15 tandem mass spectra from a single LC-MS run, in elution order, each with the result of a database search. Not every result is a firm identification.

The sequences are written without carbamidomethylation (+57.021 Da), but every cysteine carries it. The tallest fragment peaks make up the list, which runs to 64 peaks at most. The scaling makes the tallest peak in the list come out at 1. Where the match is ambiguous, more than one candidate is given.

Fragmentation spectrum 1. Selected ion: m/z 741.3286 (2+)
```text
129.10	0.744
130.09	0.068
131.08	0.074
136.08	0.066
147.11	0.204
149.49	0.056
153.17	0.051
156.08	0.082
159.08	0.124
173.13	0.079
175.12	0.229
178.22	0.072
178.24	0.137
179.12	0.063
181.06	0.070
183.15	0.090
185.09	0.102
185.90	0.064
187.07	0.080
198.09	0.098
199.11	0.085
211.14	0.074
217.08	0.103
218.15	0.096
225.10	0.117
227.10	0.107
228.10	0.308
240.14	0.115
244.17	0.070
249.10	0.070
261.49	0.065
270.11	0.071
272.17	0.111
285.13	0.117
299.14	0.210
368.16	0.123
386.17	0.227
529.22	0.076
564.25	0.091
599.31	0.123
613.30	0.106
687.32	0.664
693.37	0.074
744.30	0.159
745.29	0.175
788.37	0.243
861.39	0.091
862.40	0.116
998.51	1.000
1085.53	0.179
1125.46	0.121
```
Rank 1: SAS(+79.97)ASPLTPCSAPR
Confidence in the match: very likely, 90%
Alternative assignments: SASAS(+79.97)PLTPCSAPR [long shot, 10%]
Positional isomers that this scan does not fully resolve.
Formula: C57H97N18O24PS
Source protein: MAP7 domain-containing protein 1 (Map7d1, A2AJI0)
Residues whose order the peaks leave open: S1-A2, S3-A4, P6-L7, P9-A12
Assignments under the best match: 131.08 -> a2, 159.08 -> b2, 175.12 -> y1, 183.15 -> internal-PL-28, 185.09 -> internal-SP, 199.11 -> internal-TP, 211.14 -> internal-PL, 228.10 -> b3-98, 272.17 -> y2, 299.14 -> b4-98, 386.17 -> b5-98, 613.30 -> y12-98(2+), 687.32 -> y6, 788.37 -> y7, 998.51 -> y9, 1085.53 -> y10

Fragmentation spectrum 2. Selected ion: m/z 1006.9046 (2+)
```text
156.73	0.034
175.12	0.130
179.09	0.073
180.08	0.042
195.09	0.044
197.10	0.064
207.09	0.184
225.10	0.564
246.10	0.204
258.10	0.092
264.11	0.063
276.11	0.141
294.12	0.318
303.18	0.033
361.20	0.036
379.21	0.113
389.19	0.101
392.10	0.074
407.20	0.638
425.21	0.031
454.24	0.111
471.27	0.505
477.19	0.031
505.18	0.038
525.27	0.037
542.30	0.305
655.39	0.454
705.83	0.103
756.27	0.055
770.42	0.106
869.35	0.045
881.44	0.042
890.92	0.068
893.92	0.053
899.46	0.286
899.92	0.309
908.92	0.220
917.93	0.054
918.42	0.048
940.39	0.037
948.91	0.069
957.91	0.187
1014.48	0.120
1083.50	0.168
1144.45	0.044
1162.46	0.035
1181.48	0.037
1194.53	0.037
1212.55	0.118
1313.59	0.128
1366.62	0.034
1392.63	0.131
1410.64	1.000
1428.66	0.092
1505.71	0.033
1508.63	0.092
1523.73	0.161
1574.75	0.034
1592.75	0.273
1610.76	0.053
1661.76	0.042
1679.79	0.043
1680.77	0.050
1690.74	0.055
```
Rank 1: HSS(+79.97)LPTES(+79.97)DEDIAPAQR
Confidence in the match: very likely, 95%
Alternative assignments: HS(+79.97)SLPTES(+79.97)DEDIAPAQR [long shot, 5%]
Positional isomers that this scan does not fully resolve.
Formula: C76H123N23O37P2
Source protein: AP-3 complex subunit delta-1 (Ap3d1, O54774)
Residues whose order the peaks leave open: H1-S2, P5-E7, P14-A15
Assignments under the best match: 175.12 -> y1, 197.10 -> a2, 207.09 -> b2-18, 225.10 -> b2, 294.12 -> b3-98, 303.18 -> y2, 392.10 -> b3, 407.20 -> b4-98, 454.24 -> y4-17, 471.27 -> y4, 477.19 -> a4, 505.18 -> b4, 525.27 -> y5-17, 542.30 -> y5, 655.39 -> y6, 705.83 -> y13-98(2+), 770.42 -> y7, 881.44 -> y8-18, 899.46 -> y8, 957.91 -> prec-98(2+), 1014.48 -> y9, 1083.50 -> y10-98, 1181.48 -> y10, 1212.55 -> y11-98, 1313.59 -> y12-98, 1410.64 -> y13-98, 1508.63 -> y13, 1523.73 -> y14-98, 1690.74 -> y15-98

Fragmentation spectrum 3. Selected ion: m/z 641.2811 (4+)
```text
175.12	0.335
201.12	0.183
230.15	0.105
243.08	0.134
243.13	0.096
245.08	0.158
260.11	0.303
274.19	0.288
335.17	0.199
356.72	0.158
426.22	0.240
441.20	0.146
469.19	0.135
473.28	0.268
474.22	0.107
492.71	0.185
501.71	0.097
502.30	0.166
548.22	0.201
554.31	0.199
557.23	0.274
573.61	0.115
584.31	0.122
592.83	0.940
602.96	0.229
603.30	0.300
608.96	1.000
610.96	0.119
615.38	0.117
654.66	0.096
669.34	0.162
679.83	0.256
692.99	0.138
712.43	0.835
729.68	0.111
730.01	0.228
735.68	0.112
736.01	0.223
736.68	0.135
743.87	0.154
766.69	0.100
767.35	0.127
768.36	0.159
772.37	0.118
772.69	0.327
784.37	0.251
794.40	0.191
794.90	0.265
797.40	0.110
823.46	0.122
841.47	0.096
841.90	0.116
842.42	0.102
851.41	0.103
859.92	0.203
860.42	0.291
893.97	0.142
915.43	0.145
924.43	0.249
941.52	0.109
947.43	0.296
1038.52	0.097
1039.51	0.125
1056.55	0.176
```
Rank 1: MQEDIEMTKTQS(+79.97)IYDDKNHR
Confidence in the match: toss-up, 50%
Alternative assignments: MQEDIEMTKT(+79.97)QSIYDDKNHR [toss-up, 45%]
Positional isomers that this scan does not fully resolve.
Assignments under the best match: 175.12 -> y1, 243.08 -> b2-17, 260.11 -> b2, 335.17 -> y5(2+), 426.22 -> y3, 474.22 -> y7(2+), 554.31 -> y4, 669.34 -> y5, 679.83 -> y11-98(2+), 743.87 -> y12-98(2+), 767.35 -> y6-17, 784.37 -> y6, 794.40 -> y13-98(2+), 794.90 -> y13-98(2+) M+1, 859.92 -> y14-98(2+), 860.42 -> y14-98(2+) M+1, 924.43 -> y15-98(2+), 947.43 -> y7

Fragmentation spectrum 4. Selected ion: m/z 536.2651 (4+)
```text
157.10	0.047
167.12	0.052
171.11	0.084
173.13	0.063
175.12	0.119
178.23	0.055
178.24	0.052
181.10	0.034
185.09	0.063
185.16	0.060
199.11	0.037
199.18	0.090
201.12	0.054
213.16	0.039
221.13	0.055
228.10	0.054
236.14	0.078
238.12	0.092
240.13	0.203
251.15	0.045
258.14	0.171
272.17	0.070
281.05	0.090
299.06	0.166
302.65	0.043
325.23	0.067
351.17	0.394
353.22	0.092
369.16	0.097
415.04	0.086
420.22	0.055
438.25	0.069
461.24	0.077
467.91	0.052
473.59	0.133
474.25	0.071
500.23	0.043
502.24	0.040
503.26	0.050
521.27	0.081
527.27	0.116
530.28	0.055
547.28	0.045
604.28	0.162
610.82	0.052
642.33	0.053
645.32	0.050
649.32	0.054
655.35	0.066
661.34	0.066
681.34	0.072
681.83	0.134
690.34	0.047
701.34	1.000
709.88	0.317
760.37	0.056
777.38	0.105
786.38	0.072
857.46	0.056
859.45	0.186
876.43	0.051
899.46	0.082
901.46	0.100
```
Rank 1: TTS(+79.97)PASVPTAHLIHQTTGSR
Confidence in the match: toss-up, 40%
Alternative assignments: TTSPAS(+79.97)VPTAHLIHQTTGSR [long shot, 20%]; TT(+79.97)SPASVPTAHLIHQTTGSR [long shot, 15%]; T(+79.97)TSPASVPTAHLIHQTTGSR [long shot, 10%]
Positional isomers that this scan does not fully resolve.
Source protein: Rho GTPase-activating protein 21 (Arhgap21, Q6DFV3)
Assignments under the best match: 175.12 -> y1, 185.09 -> b2-18, 420.22 -> y4, 473.59 -> y13(3+), 503.26 -> y5-18, 521.27 -> y5, 610.82 -> y11(2+), 649.32 -> y6, 709.88 -> y13(2+), 786.38 -> y7, 899.46 -> y8

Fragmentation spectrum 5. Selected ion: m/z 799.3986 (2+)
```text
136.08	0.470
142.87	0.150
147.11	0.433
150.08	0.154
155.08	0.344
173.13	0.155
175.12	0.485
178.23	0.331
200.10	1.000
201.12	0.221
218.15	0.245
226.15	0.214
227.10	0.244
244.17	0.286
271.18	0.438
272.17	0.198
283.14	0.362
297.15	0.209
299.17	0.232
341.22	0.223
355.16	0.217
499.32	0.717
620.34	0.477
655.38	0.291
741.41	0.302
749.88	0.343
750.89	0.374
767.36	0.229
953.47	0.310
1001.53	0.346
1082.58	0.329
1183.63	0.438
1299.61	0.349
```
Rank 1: AGAVTSSASLSS(+79.97)PALAK
Confidence in the match: likely, 65%
Alternative assignments: AGAVTSSASLS(+79.97)SPALAK [long shot, 20%]
Positional isomers that this scan does not fully resolve.
Source protein: Treacle protein (Tcof1, O08784)
Assignments under the best match: 147.11 -> y1, 200.10 -> b3, 201.12 -> y2-17, 218.15 -> y2, 271.18 -> a4, 299.17 -> b4, 499.32 -> y5, 953.47 -> y9, 1299.61 -> y13

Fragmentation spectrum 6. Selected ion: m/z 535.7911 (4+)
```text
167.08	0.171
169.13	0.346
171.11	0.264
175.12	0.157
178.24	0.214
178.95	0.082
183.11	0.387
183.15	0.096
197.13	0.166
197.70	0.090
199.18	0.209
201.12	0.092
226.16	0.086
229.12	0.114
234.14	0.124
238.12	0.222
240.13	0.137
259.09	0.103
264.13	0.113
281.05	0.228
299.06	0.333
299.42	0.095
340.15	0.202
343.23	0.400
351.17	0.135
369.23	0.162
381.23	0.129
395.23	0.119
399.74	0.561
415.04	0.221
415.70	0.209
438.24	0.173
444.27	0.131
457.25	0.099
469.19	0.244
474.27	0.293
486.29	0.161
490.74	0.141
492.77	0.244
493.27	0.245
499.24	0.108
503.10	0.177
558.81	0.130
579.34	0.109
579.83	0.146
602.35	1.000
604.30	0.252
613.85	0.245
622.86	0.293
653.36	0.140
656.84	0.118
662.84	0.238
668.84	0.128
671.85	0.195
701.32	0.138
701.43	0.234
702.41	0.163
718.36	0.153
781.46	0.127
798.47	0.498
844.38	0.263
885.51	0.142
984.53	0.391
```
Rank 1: KSPSGPVKS(+79.97)PPLSPVGTTPVK
Confidence in the match: near certain, 98%
Formula: C93H159N24O31P
Source protein: Ashwin (Q922M7)
Residues whose order the peaks leave open: K1-G5, P6-V7, S9-L12, G16-T17, P19-K21
Assignments: 343.23 -> y3, 395.23 -> internal-PPLS, 399.74 -> y8(2+), 444.27 -> y4, 457.25 -> b5, 474.27 -> b10-98(2+), 579.34 -> b12-98(2+), 579.83 -> b12-98(2+) M+1, 602.35 -> y6, 622.86 -> b13-98(2+), 653.36 -> b7, 662.84 -> b13-18(2+), 671.85 -> b13(2+), 701.43 -> y7, 781.46 -> b8, 798.47 -> y8, 885.51 -> y9

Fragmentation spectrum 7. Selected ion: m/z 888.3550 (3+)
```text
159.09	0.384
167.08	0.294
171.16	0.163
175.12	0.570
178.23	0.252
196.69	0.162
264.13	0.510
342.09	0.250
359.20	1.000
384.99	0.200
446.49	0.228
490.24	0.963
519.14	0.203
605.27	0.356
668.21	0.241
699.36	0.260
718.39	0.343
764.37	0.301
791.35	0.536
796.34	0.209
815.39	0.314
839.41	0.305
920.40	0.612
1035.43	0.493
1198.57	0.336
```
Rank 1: KS(+79.97)VDTSVQTDDEDQDEWDMPSR
Confidence in the match: long shot, 35%
Alternative assignments: KSVDTS(+79.97)VQTDDEDQDEWDMPSR [long shot, 25%]; KSVDT(+79.97)SVQTDDEDQDEWDMPSR [long shot, 20%]; KSVDTSVQT(+79.97)DDEDQDEWDMPSR [long shot, 5%]
Positional isomers that this scan does not fully resolve.
Source protein: Protein piccolo (Pclo, Q9QYX7)
Assignments under the best match: 159.09 -> immonium W, 175.12 -> y1, 359.20 -> y3, 490.24 -> y4, 605.27 -> y5, 699.36 -> b7-98, 791.35 -> y6, 920.40 -> y7, 1035.43 -> y8

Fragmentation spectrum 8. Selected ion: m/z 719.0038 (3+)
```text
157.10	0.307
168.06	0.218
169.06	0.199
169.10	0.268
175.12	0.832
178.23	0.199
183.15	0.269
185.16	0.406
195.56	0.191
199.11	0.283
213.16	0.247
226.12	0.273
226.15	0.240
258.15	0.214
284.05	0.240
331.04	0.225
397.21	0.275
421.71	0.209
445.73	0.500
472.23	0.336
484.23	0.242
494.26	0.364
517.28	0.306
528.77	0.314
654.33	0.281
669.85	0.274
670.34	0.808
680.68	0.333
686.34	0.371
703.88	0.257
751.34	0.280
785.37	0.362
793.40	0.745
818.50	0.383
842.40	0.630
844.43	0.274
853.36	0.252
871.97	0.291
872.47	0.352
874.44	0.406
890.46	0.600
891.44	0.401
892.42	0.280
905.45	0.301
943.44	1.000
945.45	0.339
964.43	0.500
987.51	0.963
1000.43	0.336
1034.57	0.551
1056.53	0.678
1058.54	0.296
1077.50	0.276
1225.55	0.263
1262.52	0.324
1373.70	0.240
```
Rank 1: KSTTNPGS(+79.97)FVLTGMHNGQAK
Confidence in the match: long shot, 35%
Alternative assignments: KS(+79.97)TTNPGSFVLTGMHNGQAK [long shot, 20%]; KSTT(+79.97)NPGSFVLTGMHNGQAK [long shot, 20%]; KST(+79.97)TNPGSFVLTGMHNGQAK [long shot, 15%]
Positional isomers that this scan does not fully resolve.
Source protein: SHC-transforming protein 3 (Shc3, Q61120)
Assignments under the best match: 199.11 -> b2-17, 421.71 -> y8(2+), 472.23 -> y9(2+), 517.28 -> y5, 528.77 -> y10(2+), 654.33 -> y6, 686.34 -> b7, 751.34 -> b14(2+), 785.37 -> y7, 842.40 -> y8, 853.36 -> b8, 943.44 -> y9, 1000.43 -> b9, 1056.53 -> y10

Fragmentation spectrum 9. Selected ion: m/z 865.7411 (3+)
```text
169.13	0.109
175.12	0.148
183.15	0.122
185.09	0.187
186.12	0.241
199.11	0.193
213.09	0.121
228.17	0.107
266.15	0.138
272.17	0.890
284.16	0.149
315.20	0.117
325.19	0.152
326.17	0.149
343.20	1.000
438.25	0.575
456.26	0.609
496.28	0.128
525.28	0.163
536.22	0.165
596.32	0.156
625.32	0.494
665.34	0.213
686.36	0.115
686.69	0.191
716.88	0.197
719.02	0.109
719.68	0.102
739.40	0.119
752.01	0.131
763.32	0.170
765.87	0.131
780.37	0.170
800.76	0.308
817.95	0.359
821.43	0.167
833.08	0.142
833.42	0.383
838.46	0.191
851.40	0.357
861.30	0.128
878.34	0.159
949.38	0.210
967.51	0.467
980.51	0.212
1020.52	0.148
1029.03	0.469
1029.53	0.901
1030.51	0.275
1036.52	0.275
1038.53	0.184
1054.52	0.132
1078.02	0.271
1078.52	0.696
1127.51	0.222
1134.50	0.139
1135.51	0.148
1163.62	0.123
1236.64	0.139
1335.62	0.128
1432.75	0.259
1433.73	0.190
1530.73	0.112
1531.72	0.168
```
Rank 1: KVDPPTTVEPVSLGKADS(+79.97)ASPS(+79.97)PR
Confidence in the match: likely, 75%
Alternative assignments: KVDPPTTVEPVSLGKADS(+79.97)AS(+79.97)PSPR [long shot, 20%]
Positional isomers that this scan does not fully resolve.
Source protein: G protein-regulated inducer of neurite outgrowth 1 (Gprin1, Q3UNH4)
Assignments under the best match: 175.12 -> y1, 185.09 -> internal-SP, 186.12 -> internal-GK, 199.11 -> internal-PT, 213.09 -> internal-DP, 228.17 -> b2, 266.15 -> internal-PVS-18, 272.17 -> y2, 284.16 -> internal-PVS, 315.20 -> a3, 325.19 -> b3-18, 326.17 -> b3-17, 343.20 -> b3, 438.25 -> y4-98, 496.28 -> internal-PPTTV, 525.28 -> y5-98, 536.22 -> y4, 596.32 -> y6-98, 625.32 -> internal-PPTTVE, 739.40 -> b7, 763.32 -> y7-98, 765.87 -> y15-98(2+), 821.43 -> b8-17, 833.08 -> prec-98(3+), 833.42 -> prec-98(3+) M+1, 838.46 -> b8, 861.30 -> y7, 878.34 -> y8-98, 949.38 -> y9-98, 967.51 -> b9, 1030.51 -> b20(2+), 1078.02 -> y21-98(2+), 1134.50 -> y11-98, 1163.62 -> b11, 1530.73 -> y15-98, 1531.72 -> y15-98 M+1

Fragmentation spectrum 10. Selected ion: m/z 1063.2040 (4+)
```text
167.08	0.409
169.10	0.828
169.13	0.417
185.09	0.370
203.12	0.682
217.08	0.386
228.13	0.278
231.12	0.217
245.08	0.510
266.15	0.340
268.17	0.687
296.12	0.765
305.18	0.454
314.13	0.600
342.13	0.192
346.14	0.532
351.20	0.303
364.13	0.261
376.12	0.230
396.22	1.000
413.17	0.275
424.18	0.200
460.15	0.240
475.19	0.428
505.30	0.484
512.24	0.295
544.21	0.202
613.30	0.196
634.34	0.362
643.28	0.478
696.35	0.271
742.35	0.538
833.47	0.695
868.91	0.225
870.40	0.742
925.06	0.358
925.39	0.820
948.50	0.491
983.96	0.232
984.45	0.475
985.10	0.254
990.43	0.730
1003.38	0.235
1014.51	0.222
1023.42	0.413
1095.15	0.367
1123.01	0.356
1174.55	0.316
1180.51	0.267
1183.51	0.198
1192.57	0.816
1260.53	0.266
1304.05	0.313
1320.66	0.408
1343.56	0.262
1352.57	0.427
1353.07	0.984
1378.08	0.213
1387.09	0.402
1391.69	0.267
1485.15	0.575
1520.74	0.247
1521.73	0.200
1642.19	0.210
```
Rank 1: VMDEPAVQPSEPVS(+79.97)PSCDYDTETDEAKEDDAKESLSAK
Confidence in the match: very likely, 95%
Formula: C172H270N43O76PS2
Source protein: Diacylglycerol kinase eta (Dgkh, D3YXJ0)
Residues whose order the peaks leave open: V1-M2, P5-A6, S10-S14, Y19-D20, T21-E22, T23-D24, E28-D29, A31-K32, S34-L35, S36-K38
Assignments: 167.08 -> internal-PS-18, 169.10 -> internal-PA, 185.09 -> internal-PS, 203.12 -> a2, 217.08 -> internal-SE, 228.13 -> internal-VQ, 231.12 -> b2, 245.08 -> internal-DE, 268.17 -> internal-PAV, 296.12 -> internal-PSE-18, 305.18 -> y3, 314.13 -> internal-PSE, 342.13 -> internal-DEP, 346.14 -> b3, 364.13 -> internal-PVS(+79.97), 376.12 -> internal-MDE, 396.22 -> internal-PAVQ, 413.17 -> internal-DEPA, 460.15 -> internal-PSCD, 475.19 -> b4, 505.30 -> y5, 634.34 -> y6, 643.28 -> b6, 696.35 -> y13(2+), 742.35 -> b7, 833.47 -> y8, 868.91 -> y16(2+), 870.40 -> b8, 948.50 -> y9, 983.96 -> y18(2+), 984.45 -> y18(2+) M+1, 1123.01 -> y20(2+), 1174.55 -> y11-18, 1180.51 -> y21(2+), 1192.57 -> y11, 1260.53 -> y22(2+), 1304.05 -> y23(2+), 1320.66 -> y12, 1343.56 -> y24-18(2+), 1352.57 -> y24(2+), 1353.07 -> y24(2+) M+1, 1387.09 -> y25-98(2+), 1391.69 -> y13, 1485.15 -> y27-98(2+), 1520.74 -> y14, 1642.19 -> y29(2+)

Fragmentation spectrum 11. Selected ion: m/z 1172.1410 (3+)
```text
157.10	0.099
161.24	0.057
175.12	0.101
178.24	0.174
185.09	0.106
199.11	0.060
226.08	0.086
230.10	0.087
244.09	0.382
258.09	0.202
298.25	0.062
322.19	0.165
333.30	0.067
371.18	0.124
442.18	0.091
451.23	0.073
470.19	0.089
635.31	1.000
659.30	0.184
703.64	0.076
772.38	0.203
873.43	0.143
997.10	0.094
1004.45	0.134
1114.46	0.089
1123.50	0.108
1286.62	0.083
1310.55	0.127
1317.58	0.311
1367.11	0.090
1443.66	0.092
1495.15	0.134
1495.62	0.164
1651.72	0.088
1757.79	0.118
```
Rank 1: DQPSPCLSSAEDSGVEEGQGS(+79.97)PSEMTHPSEFR
Confidence in the match: likely, 65%
Alternative assignments: DQPSPCLSSAEDS(+79.97)GVEEGQGSPSEMTHPSEFR [long shot, 10%]; DQPS(+79.97)PCLSSAEDSGVEEGQGSPSEMTHPSEFR [long shot, 5%]
Positional isomers that this scan does not fully resolve.
Source protein: Pleckstrin homology domain-containing family M member 2 (Plekhm2, Q80TQ5)
Assignments under the best match: 157.10 -> internal-GV, 175.12 -> y1, 185.09 -> internal-PS, 226.08 -> b2-18, 230.10 -> internal-PC-28, 244.09 -> b2, 258.09 -> internal-PC, 322.19 -> y2, 371.18 -> internal-PCL, 451.23 -> y3, 635.31 -> y5, 659.30 -> y11(2+), 772.38 -> y6, 873.43 -> y7, 1004.45 -> y8, 1114.46 -> y20(2+), 1317.58 -> y11, 1495.15 -> y28-98(2+), 1495.62 -> y27(2+), 1757.79 -> y16-98

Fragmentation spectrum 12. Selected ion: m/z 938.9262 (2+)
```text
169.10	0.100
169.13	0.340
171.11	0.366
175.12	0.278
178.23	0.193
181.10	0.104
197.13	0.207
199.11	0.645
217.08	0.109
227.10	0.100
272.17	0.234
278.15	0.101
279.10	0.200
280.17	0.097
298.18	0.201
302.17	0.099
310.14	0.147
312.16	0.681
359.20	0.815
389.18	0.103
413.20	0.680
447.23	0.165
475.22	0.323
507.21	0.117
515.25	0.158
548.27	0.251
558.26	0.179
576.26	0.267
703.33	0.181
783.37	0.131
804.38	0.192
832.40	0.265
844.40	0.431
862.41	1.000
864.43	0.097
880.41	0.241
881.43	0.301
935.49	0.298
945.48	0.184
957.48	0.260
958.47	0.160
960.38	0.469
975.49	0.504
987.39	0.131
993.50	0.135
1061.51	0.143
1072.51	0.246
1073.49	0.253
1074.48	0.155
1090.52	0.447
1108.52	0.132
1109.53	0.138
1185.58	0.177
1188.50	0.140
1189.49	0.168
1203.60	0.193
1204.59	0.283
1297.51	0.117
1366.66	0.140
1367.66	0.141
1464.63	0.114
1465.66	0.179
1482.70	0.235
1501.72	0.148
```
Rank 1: TPVDYIDLPYSSS(+79.97)PSR
Confidence in the match: likely, 80%
Alternative assignments: TPVDYIDLPYSS(+79.97)SPSR [long shot, 15%]
Positional isomers that this scan does not fully resolve.
Source protein: Sorbin and SH3 domain-containing protein 1 (Sorbs1, Q62417)
Assignments under the best match: 169.13 -> internal-PV-28, 171.11 -> a2, 175.12 -> y1, 181.10 -> b2-18, 197.13 -> internal-PV, 199.11 -> b2, 279.10 -> internal-DY, 280.17 -> b3-18, 298.18 -> b3, 312.16 -> internal-PVD, 359.20 -> y3, 413.20 -> b4, 475.22 -> internal-PVDY, 507.21 -> internal-DYID, 515.25 -> y5-98, 548.27 -> a5, 558.26 -> b5-18, 576.26 -> b5, 703.33 -> internal-PVDYID, 804.38 -> b7, 862.41 -> y8-98, 960.38 -> y8, 975.49 -> y9-98, 1090.52 -> y10-98, 1188.50 -> y10, 1189.49 -> y10 M+1, 1203.60 -> y11-98, 1366.66 -> y12-98, 1367.66 -> y12-98 M+1, 1464.63 -> y12

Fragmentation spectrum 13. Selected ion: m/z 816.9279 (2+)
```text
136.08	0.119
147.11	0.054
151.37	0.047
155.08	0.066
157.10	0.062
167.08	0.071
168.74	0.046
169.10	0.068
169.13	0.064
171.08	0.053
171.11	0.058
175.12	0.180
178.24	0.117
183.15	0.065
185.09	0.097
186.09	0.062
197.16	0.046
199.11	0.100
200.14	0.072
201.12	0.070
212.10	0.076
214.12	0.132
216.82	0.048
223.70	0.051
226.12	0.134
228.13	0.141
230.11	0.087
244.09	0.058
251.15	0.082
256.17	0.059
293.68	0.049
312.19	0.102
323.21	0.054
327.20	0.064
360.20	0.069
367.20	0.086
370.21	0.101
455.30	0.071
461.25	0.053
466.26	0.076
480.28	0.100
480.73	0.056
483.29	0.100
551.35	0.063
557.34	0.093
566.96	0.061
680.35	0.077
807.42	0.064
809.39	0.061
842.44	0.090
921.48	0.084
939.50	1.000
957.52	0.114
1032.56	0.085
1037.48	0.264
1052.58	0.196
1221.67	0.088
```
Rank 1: GVVNILPGSGS(+79.97)LVGQR
Confidence in the match: toss-up, 50%
Alternative assignments: GVVNILPGS(+79.97)GSLVGQR [toss-up, 45%]
Positional isomers that this scan does not fully resolve.
Source protein: Cytosolic 10-formyltetrahydrofolate dehydrogenase (Aldh1l1, Q8R0Y6)
Assignments under the best match: 157.10 -> b2, 175.12 -> y1, 256.17 -> b3, 327.20 -> internal-VNI, 360.20 -> y3, 370.21 -> b4, 455.30 -> a5, 466.26 -> b5-17, 483.29 -> b5, 680.35 -> y13-18(2+), 842.44 -> y9-98, 939.50 -> y10-98, 1037.48 -> y10, 1052.58 -> y11-98

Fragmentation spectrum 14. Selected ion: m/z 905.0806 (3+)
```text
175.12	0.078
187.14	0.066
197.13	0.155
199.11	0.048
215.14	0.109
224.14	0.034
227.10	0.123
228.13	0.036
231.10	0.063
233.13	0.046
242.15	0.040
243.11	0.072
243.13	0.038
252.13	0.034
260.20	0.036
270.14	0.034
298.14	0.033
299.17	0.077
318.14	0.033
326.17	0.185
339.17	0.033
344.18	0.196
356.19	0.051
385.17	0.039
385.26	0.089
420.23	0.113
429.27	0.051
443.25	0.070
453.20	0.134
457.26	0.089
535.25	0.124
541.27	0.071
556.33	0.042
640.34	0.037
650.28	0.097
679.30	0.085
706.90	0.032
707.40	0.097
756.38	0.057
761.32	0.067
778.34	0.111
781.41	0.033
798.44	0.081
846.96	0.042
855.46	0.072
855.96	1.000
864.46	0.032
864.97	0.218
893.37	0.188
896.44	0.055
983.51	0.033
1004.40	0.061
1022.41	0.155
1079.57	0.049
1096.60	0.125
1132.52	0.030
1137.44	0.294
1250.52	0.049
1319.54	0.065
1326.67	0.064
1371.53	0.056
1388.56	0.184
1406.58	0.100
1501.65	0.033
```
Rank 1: ITEIVNQLNALSS(+79.97)LDEDQDDCIK
Confidence in the match: likely, 75%
Alternative assignments: ITEIVNQLNALS(+79.97)SLDEDQDDCIK [long shot, 25%]
Positional isomers that this scan does not fully resolve.
Source protein: EH domain-binding protein 1 (Ehbp1, Q69ZW3)
Assignments under the best match: 187.14 -> a2, 197.13 -> b2-18, 215.14 -> b2, 228.13 -> internal-LN, 231.10 -> internal-TE, 242.15 -> internal-QL, 243.11 -> internal-NQ, 243.13 -> internal-EI, 260.20 -> y2, 299.17 -> internal-LNA, 326.17 -> b3-18, 344.18 -> b3, 356.19 -> internal-NQL, 420.23 -> y3, 429.27 -> a4, 443.25 -> internal-TEIV, 457.26 -> b4, 535.25 -> y4, 556.33 -> b5, 650.28 -> y5, 761.32 -> y6-17, 778.34 -> y6, 781.41 -> b7-17, 798.44 -> b7, 893.37 -> y7, 1004.40 -> y8-18, 1022.41 -> y8, 1079.57 -> b10-17, 1096.60 -> b10, 1137.44 -> y9, 1250.52 -> y10, 1319.54 -> y11-98, 1406.58 -> y12-98

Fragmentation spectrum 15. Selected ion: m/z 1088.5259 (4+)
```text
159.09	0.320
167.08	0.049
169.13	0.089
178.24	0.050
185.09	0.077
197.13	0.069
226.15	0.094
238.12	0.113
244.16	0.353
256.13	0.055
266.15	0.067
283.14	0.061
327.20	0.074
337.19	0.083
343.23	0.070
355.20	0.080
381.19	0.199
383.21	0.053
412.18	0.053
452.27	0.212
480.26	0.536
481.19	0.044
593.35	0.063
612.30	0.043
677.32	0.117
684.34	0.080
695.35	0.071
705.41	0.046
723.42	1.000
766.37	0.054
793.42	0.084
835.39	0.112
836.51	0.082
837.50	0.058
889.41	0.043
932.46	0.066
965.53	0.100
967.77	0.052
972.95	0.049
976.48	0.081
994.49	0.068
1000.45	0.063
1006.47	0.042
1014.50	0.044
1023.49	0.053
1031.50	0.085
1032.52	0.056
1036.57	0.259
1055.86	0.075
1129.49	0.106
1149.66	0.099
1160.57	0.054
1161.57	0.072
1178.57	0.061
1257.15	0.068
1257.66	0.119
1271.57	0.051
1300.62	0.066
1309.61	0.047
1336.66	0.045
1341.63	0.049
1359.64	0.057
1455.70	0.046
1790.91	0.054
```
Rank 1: VPSAPGQES(+79.97)PVPDTKST(+79.97)PPTRNEPTTPSWLAEIPPWVPK
Confidence in the match: long shot, 35%
Alternative assignments: VPSAPGQES(+79.97)PVPDTKS(+79.97)TPPTRNEPTTPSWLAEIPPWVPK [long shot, 15%]; VPSAPGQES(+79.97)PVPDTKSTPPTRNEPTT(+79.97)PSWLAEIPPWVPK [long shot, 10%]; VPSAPGQES(+79.97)PVPDT(+79.97)KSTPPTRNEPTTPSWLAEIPPWVPK [long shot, 5%]
Positional isomers that this scan does not fully resolve.
Assignments under the best match: 159.09 -> immonium W, 167.08 -> internal-PS-18, 169.13 -> a2, 185.09 -> internal-PS, 197.13 -> b2, 226.15 -> y2-18, 238.12 -> internal-PSA-18, 244.16 -> y2, 256.13 -> internal-PSA, 266.15 -> b3-18, 283.14 -> internal-PGQ, 327.20 -> a4, 337.19 -> b4-18, 343.23 -> y3, 355.20 -> b4, 381.19 -> internal-PPW, 383.21 -> internal-PWV, 412.18 -> internal-PGQE, 480.26 -> internal-PPWV, 695.35 -> internal-PPTRNE, 723.42 -> y6, 766.37 -> b8, 835.39 -> b9-98, 836.51 -> y7, 932.46 -> b10-98, 965.53 -> y8, 1031.50 -> b11-98, 1036.57 -> y9, 1129.49 -> b11, 1149.66 -> y10, 1257.15 -> y22(2+), 1257.66 -> y22(2+) M+1, 1300.62 -> y34(3+)

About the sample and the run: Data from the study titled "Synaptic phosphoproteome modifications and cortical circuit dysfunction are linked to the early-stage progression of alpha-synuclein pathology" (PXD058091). Sample origin: Mus musculus. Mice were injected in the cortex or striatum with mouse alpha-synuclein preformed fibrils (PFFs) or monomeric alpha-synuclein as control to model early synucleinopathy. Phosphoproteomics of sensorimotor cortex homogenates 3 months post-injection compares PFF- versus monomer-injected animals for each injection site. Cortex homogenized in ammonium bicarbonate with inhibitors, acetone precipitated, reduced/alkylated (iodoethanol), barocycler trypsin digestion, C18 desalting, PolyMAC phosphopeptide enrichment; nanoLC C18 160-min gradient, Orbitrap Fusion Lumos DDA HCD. Peptides were produced with trypsin as the protease. Recorded with HCD fragmentation (instrument: Orbitrap Fusion Lumos).